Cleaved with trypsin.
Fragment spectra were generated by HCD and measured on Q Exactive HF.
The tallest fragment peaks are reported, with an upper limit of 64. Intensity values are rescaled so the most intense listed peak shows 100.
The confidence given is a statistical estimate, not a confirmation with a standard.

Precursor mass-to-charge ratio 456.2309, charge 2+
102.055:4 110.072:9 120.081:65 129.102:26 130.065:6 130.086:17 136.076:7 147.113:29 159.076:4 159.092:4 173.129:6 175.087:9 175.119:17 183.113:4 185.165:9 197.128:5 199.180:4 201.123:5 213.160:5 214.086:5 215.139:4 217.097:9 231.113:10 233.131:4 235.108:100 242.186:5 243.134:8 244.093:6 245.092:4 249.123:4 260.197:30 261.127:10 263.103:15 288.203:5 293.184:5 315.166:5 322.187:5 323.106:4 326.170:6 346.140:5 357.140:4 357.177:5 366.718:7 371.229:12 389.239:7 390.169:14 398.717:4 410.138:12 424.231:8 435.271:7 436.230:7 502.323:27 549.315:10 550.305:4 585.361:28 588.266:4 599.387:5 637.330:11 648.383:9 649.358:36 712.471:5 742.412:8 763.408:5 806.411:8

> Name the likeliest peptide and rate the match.
- DFM(ox)LELK | 0.99

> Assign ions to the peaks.
a2+	235.108
immonium F	120.081
y5+	649.358
y2+	260.197
y1+	147.113
y5-CH4SO+	585.361
y4+	502.323
y1-H2O+	129.102
y1-NH3+	130.086
b2+	263.103
internal M(ox)LE	390.169
y3-H2O+	371.229
b3+	410.138
internal M(ox)L	261.127
internal LE	243.134
parent-CH4SO++	424.231
y3+	389.239
y6-CH4SO++	366.718
y2-H2O+	242.186
b3-CH4SO+	346.140
b2-H2O+	245.092
y6++	398.717
internal LE-CO	215.139
internal M(ox)L-CO	233.131
immonium E	102.055
b5-CH4SO+	588.266

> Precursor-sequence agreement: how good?
+0.3 ppm, based on a calculated m/z of 456.2308.

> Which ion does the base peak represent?
For m/z 235.108, the assignment is a2+: the first 2 residues (DF), charge 1+, minus CO.

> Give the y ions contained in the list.
y1, y2, y3, y4, y5 and y6.

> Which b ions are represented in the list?
b2 and b3.